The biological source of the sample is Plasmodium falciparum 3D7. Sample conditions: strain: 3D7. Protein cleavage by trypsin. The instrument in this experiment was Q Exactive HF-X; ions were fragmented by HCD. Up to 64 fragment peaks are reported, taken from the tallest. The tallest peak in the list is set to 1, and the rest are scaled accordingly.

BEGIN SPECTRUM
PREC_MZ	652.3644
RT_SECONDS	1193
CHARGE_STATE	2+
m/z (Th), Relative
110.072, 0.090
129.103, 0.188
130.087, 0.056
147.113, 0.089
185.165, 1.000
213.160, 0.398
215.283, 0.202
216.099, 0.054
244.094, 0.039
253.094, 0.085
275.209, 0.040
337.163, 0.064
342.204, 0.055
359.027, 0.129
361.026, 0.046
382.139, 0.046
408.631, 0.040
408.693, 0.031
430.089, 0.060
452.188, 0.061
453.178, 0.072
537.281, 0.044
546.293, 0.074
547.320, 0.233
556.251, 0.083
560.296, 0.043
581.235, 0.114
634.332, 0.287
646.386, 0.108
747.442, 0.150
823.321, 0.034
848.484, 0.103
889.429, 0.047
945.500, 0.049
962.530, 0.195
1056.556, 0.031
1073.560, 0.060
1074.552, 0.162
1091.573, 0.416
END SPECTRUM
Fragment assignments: 147.113 = y1 | 275.209 = y2 | 547.320 = y5 | 646.386 = y6 | 747.442 = y7 | 848.484 = y8 | 962.530 = y9 | 1091.573 = y10 | 546.293 = y10++ | 213.160 = b2 | 342.204 = b3 | 129.103 = y1-H2O | 130.087 = y1-NH3 | 945.500 = y9-NH3 | 1073.560 = y10-H2O | 1074.552 = y10-NH3 | 537.281 = y10-H2O++ | 185.165 = a2 | 216.099 = NT internal | 244.094 = EN internal
Sequence: VIENTTVGTNKK
Confidence in the match: 0.99
Modifications: none; Elemental formula: C55H98N16O20; Monoisotopic mass: 1302.7143 Da; Error: -0.1 ppm; Intensity explained: 69%; From protein: Uncharacterized protein (PF3D7_1036900, A0A143ZYL5); Protein positions: 555-566; Organism: Plasmodium falciparum; Observed mass: 1302.714 Da; Order not shown by the fragments: V1-I2, G8-N10